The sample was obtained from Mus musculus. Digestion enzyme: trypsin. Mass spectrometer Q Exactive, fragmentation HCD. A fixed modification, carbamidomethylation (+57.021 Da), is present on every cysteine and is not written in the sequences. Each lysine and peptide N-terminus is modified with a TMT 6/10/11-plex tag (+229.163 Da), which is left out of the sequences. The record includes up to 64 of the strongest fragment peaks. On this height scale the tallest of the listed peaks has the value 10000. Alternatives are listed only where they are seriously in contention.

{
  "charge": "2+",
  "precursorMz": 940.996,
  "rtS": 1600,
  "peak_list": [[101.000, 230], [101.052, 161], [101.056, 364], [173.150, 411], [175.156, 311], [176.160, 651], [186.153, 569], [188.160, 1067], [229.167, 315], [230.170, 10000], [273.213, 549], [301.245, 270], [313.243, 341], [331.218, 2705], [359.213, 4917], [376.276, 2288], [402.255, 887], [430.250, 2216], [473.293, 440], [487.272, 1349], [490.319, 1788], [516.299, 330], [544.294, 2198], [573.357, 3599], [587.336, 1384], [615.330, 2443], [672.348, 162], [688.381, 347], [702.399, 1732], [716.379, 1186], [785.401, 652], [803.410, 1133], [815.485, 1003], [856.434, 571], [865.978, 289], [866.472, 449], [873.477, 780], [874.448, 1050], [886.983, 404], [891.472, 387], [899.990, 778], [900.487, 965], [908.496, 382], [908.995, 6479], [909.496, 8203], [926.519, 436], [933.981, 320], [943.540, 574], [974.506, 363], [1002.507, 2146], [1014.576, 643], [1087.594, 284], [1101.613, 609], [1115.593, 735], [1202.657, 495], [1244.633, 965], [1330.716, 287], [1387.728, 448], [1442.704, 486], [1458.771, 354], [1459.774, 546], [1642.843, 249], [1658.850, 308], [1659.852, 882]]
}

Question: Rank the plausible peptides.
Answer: EAGGATSAQIEM[+15.9949]NK (confidence 0.99)

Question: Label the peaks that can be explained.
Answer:
376.28 y1
490.32 y2
359.21 b1
430.25 b2
487.27 b3
544.29 b4
615.33 b5
716.38 b6
803.41 b7
874.45 b8
1002.51 b9
1115.59 b10
1244.63 b11
473.29 y2-NH3
573.36 y3-CH4SO
702.40 y4-CH4SO
815.49 y5-CH4SO
943.54 y6-CH4SO
1014.58 y7-CH4SO
1101.61 y8-CH4SO
1202.66 y9-CH4SO
1330.72 y11-CH4SO
1458.77 y13-CH4SO
785.40 b7-H2O
856.43 b8-H2O
331.22 a1
402.26 a2
516.30 a4
587.34 a5
688.38 a6
974.51 a9
1087.59 a10
909.00 p-CH4SO++
230.17 tag ion
909.50 p-CH4SO++ iso1
1459.77 y13-CH4SO iso1

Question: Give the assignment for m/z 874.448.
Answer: m/z 874.448 is b8: the first 8 residues (EAGGATSA), charge 1+.

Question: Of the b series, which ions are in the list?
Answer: b1, b2, b3, b4, b5, b6, b7, b8, b9, b10 and b11.

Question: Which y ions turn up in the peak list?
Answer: y1 and y2.